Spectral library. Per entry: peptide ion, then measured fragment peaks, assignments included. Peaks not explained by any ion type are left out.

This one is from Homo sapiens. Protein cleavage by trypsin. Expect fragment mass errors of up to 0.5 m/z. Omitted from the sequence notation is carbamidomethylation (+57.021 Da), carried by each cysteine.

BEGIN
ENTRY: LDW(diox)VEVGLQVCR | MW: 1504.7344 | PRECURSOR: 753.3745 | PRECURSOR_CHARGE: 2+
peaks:
- 335.22 | 6% y2
- 434.38 | 32% y3
- 447.28 | 13% b3
- 562.38 | 48% y4
- 563.30 | 12% y4 isotope
- 639.40 | 15% y10++
- 732.34 | 100% y6
- 744.42 | 48% p-H2O++
- 831.47 | 37% y7
- 832.54 | 9% y7 isotope
- 960.56 | 24% y8
- 1072.52 | 8% b9
- 1171.84 | 8% b10
END
Posterior probability: 0.90